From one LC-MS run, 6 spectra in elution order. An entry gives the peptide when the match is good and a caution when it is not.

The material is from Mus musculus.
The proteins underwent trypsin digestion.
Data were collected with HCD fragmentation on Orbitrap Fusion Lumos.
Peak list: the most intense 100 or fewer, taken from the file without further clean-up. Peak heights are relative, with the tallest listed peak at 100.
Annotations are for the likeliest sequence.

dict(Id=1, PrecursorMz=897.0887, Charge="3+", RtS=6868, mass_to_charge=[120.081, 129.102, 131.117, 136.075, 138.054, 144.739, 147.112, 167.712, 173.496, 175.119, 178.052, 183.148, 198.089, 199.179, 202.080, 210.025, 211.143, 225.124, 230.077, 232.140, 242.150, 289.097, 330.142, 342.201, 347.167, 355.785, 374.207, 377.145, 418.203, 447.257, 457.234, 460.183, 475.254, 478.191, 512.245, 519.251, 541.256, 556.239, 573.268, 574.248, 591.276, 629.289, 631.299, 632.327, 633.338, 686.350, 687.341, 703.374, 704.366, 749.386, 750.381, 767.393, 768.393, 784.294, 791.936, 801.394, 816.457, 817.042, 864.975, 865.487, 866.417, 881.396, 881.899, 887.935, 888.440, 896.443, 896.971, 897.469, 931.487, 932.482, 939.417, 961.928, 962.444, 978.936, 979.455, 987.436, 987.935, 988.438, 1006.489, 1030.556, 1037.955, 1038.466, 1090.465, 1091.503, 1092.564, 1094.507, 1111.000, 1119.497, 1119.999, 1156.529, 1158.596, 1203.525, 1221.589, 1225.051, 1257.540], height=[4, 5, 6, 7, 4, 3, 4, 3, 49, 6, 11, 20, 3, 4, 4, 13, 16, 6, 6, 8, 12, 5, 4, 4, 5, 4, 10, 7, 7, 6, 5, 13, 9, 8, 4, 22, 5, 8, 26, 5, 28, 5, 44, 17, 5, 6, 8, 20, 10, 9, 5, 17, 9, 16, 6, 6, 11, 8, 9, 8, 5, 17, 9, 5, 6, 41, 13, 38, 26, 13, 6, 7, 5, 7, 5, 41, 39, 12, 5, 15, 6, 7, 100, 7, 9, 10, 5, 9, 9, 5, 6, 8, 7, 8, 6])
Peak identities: 631.299 is y5; 987.436 is y17 2+; 987.935 is y17 2+ M+1; 881.396 is y15 2+; 988.438 is y17 2+ M+2; 242.150 is b2; 1119.497 is y19 2+; 881.899 is y15 2+ M+1; 1119.999 is y19 2+ M+1; 136.075 is imm. Y; 978.936 is y17-NH3 2+; 225.124 is b2-NH3; 1037.955 is y18 2+; 175.119 is y1; 1257.540 is y10
Proposed peptide: LQPIYTPN[+0.9840]GGINYTDC[+57.0215]HIPNNMR
Assignment confidence: 0.90
Other candidates: n/a
PTMs: deamidation on N8 and carbamidomethylation on C16
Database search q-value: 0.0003
Neutral mass: 2688.244 Da

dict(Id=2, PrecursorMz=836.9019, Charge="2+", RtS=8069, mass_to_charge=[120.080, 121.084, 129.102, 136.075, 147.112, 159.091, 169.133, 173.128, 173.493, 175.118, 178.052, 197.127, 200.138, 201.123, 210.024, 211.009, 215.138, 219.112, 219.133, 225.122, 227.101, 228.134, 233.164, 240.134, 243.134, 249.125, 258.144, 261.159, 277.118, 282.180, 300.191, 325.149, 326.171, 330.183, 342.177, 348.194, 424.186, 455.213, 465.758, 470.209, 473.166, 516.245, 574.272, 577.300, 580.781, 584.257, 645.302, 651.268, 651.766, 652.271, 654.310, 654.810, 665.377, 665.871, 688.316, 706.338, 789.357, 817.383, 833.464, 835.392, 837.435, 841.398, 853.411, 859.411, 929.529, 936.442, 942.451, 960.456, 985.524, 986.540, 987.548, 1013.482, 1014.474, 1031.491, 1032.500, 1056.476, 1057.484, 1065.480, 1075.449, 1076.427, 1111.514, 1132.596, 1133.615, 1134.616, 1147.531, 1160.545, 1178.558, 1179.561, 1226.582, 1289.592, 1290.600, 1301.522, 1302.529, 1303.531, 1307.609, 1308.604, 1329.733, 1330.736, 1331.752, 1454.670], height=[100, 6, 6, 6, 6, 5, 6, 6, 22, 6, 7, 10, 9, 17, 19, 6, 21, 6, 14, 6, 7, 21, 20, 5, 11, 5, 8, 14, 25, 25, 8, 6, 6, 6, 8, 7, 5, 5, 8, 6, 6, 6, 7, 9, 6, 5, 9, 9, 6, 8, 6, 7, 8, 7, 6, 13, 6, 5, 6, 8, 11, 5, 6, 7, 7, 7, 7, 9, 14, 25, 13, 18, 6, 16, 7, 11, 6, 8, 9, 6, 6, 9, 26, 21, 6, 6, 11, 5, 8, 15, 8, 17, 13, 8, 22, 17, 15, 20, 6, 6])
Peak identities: 120.080 is imm. F; 1307.609 is b11; 215.138 is a2; 1013.482 is b9-H2O; 1308.604 is b11 M+1; 201.123 is y2-H2O; 1031.491 is b9; 1289.592 is b11-H2O; 219.133 is y2; 1178.558 is b10; 243.134 is b2; 645.302 is b11-H2O 2+; 960.456 is b8; 1290.600 is b11-H2O M+1; 348.194 is y3-H2O; 942.451 is b8-H2O; 1032.500 is b9 M+1; 654.810 is b11 2+ M+1; 859.411 is b7; 654.310 is b11 2+; 1160.545 is b10-H2O; 1454.670 is b12; 580.781 is b10-H2O 2+; 326.171 is b3-H2O; 225.122 is b2-H2O; 121.084 is imm. F M+1; 516.245 is b9 2+; 841.398 is b7-H2O; 424.186 is internal-FEF; 584.257 is b5-H2O; 455.213 is b4-H2O; 1179.561 is b10 M+1
Proposed peptide: ELTEEKETAFEFLS
Assignment confidence: 0.99
Other candidates: n/a
PTMs: none
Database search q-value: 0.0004
Neutral mass: 1671.789 Da
Cleavage: one end was not made by the enzyme

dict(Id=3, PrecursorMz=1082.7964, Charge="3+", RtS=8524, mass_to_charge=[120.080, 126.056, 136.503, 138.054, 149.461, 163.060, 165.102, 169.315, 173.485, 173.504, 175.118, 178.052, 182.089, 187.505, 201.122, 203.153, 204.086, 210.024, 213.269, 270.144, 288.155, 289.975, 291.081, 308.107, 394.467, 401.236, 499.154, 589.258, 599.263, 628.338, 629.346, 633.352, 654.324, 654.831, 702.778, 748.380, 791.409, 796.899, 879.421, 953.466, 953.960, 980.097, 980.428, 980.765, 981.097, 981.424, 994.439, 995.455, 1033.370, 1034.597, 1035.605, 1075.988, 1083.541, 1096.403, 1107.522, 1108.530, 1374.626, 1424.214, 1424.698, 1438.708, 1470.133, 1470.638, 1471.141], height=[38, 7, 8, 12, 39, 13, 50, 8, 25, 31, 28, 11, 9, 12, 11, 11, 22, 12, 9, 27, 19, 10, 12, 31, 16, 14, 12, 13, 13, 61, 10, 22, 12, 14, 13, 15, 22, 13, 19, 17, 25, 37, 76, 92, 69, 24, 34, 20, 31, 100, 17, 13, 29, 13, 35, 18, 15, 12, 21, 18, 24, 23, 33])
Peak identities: 980.765 is y26 3+ M+2; 980.428 is y26 3+ M+1; 981.097 is y26 3+ M+3; 120.080 is imm. F; 980.097 is y26 3+; 1107.522 is y9; 994.439 is y8; 308.107 is b2; 175.118 is y1; 953.960 is y17 2+ M+1; 633.352 is y5; 879.421 is y7; 1108.530 is y9 M+1; 953.466 is y17 2+; 748.380 is y6; 654.831 is y11 2+ M+1; 1096.403 is b9; 654.324 is y11 2+
Proposed peptide: FC[+57.0215]PGSQC[+57.0215]C[+57.0215]VEDGPESIDSIIDMDAVC[+57.0215]KR with an M+1 precursor
Assignment confidence: 0.90
Other candidates: n/a
PTMs: carbamidomethylation on C2, carbamidomethylation on C7, carbamidomethylation on C8 and carbamidomethylation on C26
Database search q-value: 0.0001
Neutral mass: 3245.367 Da (M+1 peak)

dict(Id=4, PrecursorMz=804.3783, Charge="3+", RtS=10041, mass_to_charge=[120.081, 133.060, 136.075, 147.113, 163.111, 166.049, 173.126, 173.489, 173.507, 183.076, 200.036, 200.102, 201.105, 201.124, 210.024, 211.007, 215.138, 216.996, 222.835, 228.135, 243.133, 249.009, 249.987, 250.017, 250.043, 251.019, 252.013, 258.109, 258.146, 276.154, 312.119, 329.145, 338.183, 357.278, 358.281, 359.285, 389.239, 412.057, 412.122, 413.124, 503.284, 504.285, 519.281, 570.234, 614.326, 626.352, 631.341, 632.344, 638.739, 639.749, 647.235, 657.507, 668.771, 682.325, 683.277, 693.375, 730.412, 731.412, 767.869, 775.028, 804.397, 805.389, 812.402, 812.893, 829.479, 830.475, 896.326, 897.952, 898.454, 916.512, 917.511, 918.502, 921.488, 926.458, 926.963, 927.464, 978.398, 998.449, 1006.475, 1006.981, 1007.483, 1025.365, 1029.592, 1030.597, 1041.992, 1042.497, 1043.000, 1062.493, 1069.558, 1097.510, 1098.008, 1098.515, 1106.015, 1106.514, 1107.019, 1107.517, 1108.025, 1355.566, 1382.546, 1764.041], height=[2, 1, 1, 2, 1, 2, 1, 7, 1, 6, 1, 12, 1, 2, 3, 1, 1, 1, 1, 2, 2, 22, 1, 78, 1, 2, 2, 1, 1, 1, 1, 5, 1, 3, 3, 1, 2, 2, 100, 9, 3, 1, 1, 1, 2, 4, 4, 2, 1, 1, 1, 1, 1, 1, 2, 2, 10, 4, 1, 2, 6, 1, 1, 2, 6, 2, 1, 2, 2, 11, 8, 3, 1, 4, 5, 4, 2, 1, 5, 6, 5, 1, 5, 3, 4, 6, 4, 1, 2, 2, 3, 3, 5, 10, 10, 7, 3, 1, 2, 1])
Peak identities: 200.102 is b2; 916.512 is y8; 1107.019 is y20 2+ M+1; 1106.514 is y20 2+; 730.412 is y6; 917.511 is y8 M+1; 1107.517 is y20 2+ M+2; 1006.981 is y18 2+ M+1; 183.076 is b2-NH3; 1042.497 is y19 2+ M+1; 829.479 is y7; 329.145 is b3; 1029.592 is y9; 926.963 is y17 2+ M+1; 1006.475 is y18 2+; 1007.483 is y18 2+ M+2; 631.341 is y5; 1041.992 is y19 2+; 1043.000 is y19 2+ M+2; 926.458 is y17 2+; 927.464 is y17 2+ M+2; 731.412 is y6 M+1; 503.284 is y4; 1030.597 is y9 M+1; 1108.025 is y20 2+ M+3; 1098.515 is y20-H2O 2+ M+2; 1098.008 is y20-H2O 2+ M+1; 897.952 is y16 2+; 1097.510 is y20-H2O 2+; 147.113 is y1; 389.239 is y3; 632.344 is y5 M+1; 898.454 is y16 2+ M+1; 978.398 is b9; 1382.546 is b13; 312.119 is b3-NH3; 276.154 is y2; 201.105 is b2 M+1; 258.146 is y2-H2O; 504.285 is y4 M+1
Proposed peptide: AQEAC[+57.0215]GPLEMDSALSVVQNLEK plus a sodium ion in place of a proton (+21.982 Da), site not determined
Assignment confidence: 0.90
Other candidates: n/a
Neutral mass: 2410.113 Da

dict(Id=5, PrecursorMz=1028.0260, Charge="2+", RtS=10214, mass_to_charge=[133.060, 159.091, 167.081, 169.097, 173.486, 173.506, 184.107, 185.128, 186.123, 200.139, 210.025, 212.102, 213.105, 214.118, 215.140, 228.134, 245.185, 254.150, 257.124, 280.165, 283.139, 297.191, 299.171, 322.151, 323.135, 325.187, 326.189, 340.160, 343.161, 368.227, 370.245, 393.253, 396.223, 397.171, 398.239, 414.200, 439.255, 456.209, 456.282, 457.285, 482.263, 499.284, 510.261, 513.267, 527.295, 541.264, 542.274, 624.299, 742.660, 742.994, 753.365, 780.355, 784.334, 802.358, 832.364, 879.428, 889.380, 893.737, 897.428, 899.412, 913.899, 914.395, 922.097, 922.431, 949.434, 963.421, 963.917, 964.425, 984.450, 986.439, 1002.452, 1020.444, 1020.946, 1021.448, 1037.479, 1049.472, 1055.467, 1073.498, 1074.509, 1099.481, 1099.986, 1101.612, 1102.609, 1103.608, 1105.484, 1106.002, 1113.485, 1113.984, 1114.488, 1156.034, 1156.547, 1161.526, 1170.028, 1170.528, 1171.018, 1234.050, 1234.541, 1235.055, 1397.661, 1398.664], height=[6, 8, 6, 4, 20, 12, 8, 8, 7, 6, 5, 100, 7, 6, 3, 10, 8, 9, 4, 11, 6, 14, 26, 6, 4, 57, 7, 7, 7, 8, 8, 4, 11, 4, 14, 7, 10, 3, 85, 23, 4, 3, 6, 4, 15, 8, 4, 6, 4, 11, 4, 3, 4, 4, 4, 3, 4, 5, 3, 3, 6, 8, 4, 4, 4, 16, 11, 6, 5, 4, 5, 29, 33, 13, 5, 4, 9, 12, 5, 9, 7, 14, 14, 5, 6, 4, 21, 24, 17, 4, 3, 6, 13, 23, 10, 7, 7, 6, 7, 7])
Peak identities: 456.282 is y4; 325.187 is internal-PNI; 299.171 is b3; 457.285 is y4 M+1; 398.239 is b4; 396.223 is internal-LAPN; 439.255 is y4-NH3; 541.264 is internal-PDGTGL; 185.128 is b2; 245.185 is y2; 370.245 is a4; 326.189 is internal-PNI M+1; 343.161 is internal-NVE; 283.139 is internal-APN; 897.428 is b9
Proposed peptide: ALNVEPDGTGLTC[+57.0215]SLAPNIL
Assignment confidence: 0.90
Other candidates: n/a
PTMs: carbamidomethylation on C13
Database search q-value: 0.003
Neutral mass: 2054.037 Da
Cleavage: one end was not made by the enzyme

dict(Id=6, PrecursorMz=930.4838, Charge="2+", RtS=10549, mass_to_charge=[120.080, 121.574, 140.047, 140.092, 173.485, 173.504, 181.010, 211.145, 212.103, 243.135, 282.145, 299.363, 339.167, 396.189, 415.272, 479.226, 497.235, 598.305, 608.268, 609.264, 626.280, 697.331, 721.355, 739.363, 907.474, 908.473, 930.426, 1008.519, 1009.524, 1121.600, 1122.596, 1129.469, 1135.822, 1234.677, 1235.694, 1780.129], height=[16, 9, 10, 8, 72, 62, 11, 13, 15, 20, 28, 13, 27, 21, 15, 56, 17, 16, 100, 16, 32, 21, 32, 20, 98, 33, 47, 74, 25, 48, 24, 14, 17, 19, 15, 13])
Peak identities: 608.268 is b7-H2O; 907.474 is y7; 1008.519 is y8; 479.226 is b6-H2O; 1121.600 is y9; 908.473 is y7 M+1; 721.355 is b8-H2O; 626.280 is b7; 282.145 is b3; 339.167 is b4; 1009.524 is y8 M+1; 1122.596 is y9 M+1; 697.331 is y5; 396.189 is b5; 739.363 is b8; 243.135 is internal-EI; 1234.677 is y10; 497.235 is b6; 598.305 is internal-PLC[+57.0215]NI; 211.145 is internal-PL
Proposed peptide: AN[-17.0265]LGGTEILTPLC[+57.0215]NIYK
Assignment confidence: 0.70
Other candidates: n/a
Neutral mass: 1858.953 Da